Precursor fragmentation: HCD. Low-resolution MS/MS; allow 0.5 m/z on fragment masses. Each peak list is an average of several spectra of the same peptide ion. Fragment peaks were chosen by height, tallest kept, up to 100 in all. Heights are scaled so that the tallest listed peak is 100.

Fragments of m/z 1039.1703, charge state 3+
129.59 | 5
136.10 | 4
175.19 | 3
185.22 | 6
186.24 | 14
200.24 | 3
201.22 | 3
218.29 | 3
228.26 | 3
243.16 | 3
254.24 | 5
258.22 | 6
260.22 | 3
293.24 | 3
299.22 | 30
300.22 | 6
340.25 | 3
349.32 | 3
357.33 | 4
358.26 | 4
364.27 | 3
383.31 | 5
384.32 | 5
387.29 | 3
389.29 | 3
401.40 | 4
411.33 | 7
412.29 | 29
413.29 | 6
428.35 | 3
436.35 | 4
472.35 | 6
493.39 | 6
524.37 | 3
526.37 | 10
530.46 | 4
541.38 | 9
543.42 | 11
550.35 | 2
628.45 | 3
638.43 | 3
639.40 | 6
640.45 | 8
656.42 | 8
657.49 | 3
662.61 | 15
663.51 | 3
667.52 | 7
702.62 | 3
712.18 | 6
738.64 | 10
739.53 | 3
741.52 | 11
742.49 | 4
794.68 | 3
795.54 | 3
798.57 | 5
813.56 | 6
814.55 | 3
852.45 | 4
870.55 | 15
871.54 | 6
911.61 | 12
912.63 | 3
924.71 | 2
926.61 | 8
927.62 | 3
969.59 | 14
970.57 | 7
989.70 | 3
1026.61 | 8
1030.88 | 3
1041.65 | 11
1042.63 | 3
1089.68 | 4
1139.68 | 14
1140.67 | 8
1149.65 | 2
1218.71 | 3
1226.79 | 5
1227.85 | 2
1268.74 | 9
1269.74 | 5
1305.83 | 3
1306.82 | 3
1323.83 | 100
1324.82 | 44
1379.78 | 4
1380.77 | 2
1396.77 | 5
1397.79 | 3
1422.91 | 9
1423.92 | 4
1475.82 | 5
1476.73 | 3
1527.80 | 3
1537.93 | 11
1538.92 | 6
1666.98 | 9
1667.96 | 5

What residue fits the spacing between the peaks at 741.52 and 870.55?
The gap is 129.03, which matches glutamate (E), residue mass 129.04.

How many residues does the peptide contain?
It has 28 residues.

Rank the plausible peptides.
IKEEQGQIYEAADLMQEVAVETFGSMAK
Match confidence: 99%
Lower-ranked matches: none found

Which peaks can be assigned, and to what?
[(136.10, "imm. Y"), (175.19, "y3++"), (186.24, "b3++"), (200.24, "y2-H2O"), (201.22, "y2-NH3"), (218.29, "y2"), (349.32, "y3"), (436.35, "y4"), (493.39, "y5"), (628.45, "b5"), (640.45, "y6"), (667.52, "b6-H2O"), (738.64, "b13++"), (741.52, "y7"), (742.49, "y7 iso1"), (813.56, "b7"), (814.55, "b7 iso1"), (852.45, "y8-H2O"), (870.55, "y8"), (871.54, "y8 iso1"), (924.71, "b16++"), (926.61, "b8"), (927.62, "b8 iso1"), (969.59, "y9"), (970.57, "y9 iso1"), (1089.68, "b9"), (1139.68, "y11"), (1140.67, "y11 iso1"), (1218.71, "b10"), (1268.74, "y12"), (1269.74, "y12 iso1"), (1379.78, "y13-NH3"), (1380.77, "y13-NH3 iso1"), (1396.77, "y13"), (1397.79, "y13 iso1"), (1475.82, "b13"), (1476.73, "b13 iso1"), (1527.80, "y14")]

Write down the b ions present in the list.
b3, b5, b7, b8, b9, b10, b13 and b16.

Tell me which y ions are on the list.
y2, y3, y4, y5, y6, y7, y8, y9, y11, y12, y13 and y14.

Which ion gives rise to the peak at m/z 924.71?
You are looking at b16++ at m/z 924.71, which corresponds to the first 16 residues (IKEEQGQIYEAADLMQ), charge 2+.